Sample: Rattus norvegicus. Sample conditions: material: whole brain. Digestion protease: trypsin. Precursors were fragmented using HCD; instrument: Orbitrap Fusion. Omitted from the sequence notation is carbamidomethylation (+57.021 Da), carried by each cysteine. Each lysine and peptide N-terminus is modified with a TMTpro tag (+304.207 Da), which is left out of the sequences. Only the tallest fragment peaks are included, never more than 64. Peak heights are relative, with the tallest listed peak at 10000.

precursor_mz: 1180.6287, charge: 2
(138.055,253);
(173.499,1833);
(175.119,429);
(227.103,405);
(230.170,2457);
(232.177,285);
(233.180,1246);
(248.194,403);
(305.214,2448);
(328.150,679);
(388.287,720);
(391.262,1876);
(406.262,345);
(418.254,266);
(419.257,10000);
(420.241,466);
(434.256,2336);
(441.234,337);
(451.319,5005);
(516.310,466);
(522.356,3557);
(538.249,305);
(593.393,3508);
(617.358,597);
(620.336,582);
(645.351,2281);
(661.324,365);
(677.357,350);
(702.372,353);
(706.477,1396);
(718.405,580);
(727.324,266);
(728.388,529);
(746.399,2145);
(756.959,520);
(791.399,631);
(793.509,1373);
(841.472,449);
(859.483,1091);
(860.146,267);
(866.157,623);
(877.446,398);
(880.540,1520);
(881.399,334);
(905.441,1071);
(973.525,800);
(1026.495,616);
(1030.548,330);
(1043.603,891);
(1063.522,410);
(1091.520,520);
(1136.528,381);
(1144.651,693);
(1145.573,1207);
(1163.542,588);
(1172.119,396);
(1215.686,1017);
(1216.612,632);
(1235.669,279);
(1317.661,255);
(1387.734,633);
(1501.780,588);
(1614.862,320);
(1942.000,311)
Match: NPETLNGDATYSSLAAK
Conf.: very high, 99%
Chemical formula: C90[13C]14H168N22[15N]4O35
Precursor mass error: -3.7 ppm
Share of listed intensity explained: 71%
Bonds covered: 16 of 16
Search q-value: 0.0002
Protein: Sorbin and SH3 domain-containing protein 2 (Sorbs2, O35413)
Residues: 52-68
Observed mass: 2359.243 Da
Order not shown by the fragments: none
Peak labels:
(138.055,253) = ?;
(173.499,1833) = ?;
(175.119,429) = ?;
(227.103,405) = int. PE;
(230.170,2457) = ?;
(232.177,285) = ?;
(233.180,1246) = ?;
(248.194,403) = ?;
(305.214,2448) = cleaved tag;
(328.150,679) = int. PET;
(388.287,720) = ?;
(391.262,1876) = a1;
(406.262,345) = ?;
(418.254,266) = ?;
(419.257,10000) = b1;
(420.241,466) = ?;
(434.256,2336) = ?;
(441.234,337) = int. PETL;
(451.319,5005) = y1;
(516.310,466) = b2;
(522.356,3557) = y2;
(538.249,305) = ?;
(593.393,3508) = y3;
(617.358,597) = a3;
(620.336,582) = ?;
(645.351,2281) = b3;
(661.324,365) = ?;
(677.357,350) = ?;
(702.372,353) = ?;
(706.477,1396) = y4;
(718.405,580) = a4;
(727.324,266) = ?;
(728.388,529) = b4-H2O;
(746.399,2145) = b4;
(756.959,520) = ?;
(791.399,631) = ?;
(793.509,1373) = y5;
(841.472,449) = b5-H2O;
(859.483,1091) = b5;
(860.146,267) = ?;
(866.157,623) = ?;
(877.446,398) = ?;
(880.540,1520) = y6;
(881.399,334) = ?;
(905.441,1071) = ?;
(973.525,800) = b6;
(1026.495,616) = ?;
(1030.548,330) = b7;
(1043.603,891) = y7;
(1063.522,410) = ?;
(1091.520,520) = ?;
(1136.528,381) = ?;
(1144.651,693) = y8;
(1145.573,1207) = b8;
(1163.542,588) = ?;
(1172.119,396) = parent-NH3++;
(1215.686,1017) = y9;
(1216.612,632) = b9;
(1235.669,279) = ?;
(1317.661,255) = b10;
(1387.734,633) = y11;
(1501.780,588) = y12;
(1614.862,320) = y13;
(1942.000,311) = y16